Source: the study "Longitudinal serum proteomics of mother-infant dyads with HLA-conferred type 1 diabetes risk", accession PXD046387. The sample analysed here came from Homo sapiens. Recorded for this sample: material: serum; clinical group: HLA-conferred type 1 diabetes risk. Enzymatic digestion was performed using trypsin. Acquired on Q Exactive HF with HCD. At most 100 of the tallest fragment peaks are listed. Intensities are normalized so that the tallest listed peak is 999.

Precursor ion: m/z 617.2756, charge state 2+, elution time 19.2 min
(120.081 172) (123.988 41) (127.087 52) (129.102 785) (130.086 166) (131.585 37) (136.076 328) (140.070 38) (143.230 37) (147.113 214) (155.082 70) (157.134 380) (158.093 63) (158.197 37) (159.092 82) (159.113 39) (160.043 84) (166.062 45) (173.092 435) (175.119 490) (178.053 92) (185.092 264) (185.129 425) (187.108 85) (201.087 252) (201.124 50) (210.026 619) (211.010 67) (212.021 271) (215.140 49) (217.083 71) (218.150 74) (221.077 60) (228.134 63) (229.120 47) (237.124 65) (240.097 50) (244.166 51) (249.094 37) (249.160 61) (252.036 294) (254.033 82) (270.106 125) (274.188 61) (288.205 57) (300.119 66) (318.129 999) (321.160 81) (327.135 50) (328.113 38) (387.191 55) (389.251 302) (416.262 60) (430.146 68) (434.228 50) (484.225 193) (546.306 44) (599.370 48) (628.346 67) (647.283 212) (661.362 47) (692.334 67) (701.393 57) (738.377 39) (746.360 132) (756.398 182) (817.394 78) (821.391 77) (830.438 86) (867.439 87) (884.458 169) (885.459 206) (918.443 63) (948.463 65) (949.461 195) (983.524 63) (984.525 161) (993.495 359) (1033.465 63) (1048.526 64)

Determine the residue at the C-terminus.
Lysine (K).

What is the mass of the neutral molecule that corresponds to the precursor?
Result 1232.537 Da; calc: (m/z − 1.00728) × 2.

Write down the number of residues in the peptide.
The peptide is 11 residues long.

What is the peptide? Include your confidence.
1. AEDTAVYYCAK (99%)

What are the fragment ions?
129.102 [y1-H2O+], 130.086 [y1-NH3+], 136.076 [imm(Y)], 147.113 [y1+], 173.092 [a2+], 201.087 [b2+], 201.124 [y2-NH3+], 218.150 [y2+], 321.160 [y3+], 387.191 [DTAV internal], 430.146 [YYC internal], 484.225 [y4+], 647.283 [y5+], 746.360 [y6+], 817.394 [y7+], 918.443 [y8+], 1033.465 [y9+]

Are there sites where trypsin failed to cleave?
No, none.

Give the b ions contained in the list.
b2.